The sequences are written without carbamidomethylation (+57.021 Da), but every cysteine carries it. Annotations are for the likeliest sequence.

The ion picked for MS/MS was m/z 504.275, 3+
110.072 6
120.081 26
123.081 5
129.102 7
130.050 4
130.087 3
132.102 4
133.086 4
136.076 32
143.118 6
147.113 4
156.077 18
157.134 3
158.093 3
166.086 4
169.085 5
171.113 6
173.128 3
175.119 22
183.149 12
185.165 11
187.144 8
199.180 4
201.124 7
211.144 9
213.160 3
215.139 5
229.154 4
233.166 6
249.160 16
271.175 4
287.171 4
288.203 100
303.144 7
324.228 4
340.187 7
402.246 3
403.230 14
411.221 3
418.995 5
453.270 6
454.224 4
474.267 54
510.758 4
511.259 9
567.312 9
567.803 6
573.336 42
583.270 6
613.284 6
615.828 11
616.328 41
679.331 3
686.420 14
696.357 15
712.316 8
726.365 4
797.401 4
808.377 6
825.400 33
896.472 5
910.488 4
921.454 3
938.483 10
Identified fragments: y2 at 288.203 | y4 at 474.267 | y5 at 573.336 | b7 at 825.400 | y1 at 175.119 | b6 at 696.357 | y3 at 403.230 | y6 at 686.420 | a2 at 183.149 | int(LV-CO) at 185.165 | b8 at 938.483 | b2 at 211.144 | b5 at 567.312 | int(PLENEE) at 712.316 | int(PLE) at 340.187 | b7-NH3 at 808.377 | int(VA) at 171.113 | int(PLENE) at 583.270 | b4 at 453.270 | int(VA-CO) at 143.118 | a7 at 797.401 | y2-NH3 at 271.175 | b3 at 324.228 | a8 at 910.488 | y5++ at 287.171 | y1-NH3 at 158.093 | b6-NH3 at 679.331 | b8-NH3 at 921.454 | int(LV) at 213.160
First choice: LPLENEELVADLR, high, 99%
PTMs: none
Calculated monoisotopic mass: 1509.8039 Da
Matched intensity: 60%
Backbone bonds with an ion: 11 of 12
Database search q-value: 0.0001
Organism: Giardia intestinalis
Measured neutral mass: 1509.803 Da
Order taken from the database: L1-P2

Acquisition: The sample comes from Giardia lamblia ATCC 50803. Experimental condition: material: trophozoite cells; medium: TYI-S-33; strain: WB-C6; genotype: parental, metronidazole sensitive. Enzyme used for proteolysis: trypsin. The spectra come from Q Exactive Plus, and fragmentation was by HCD.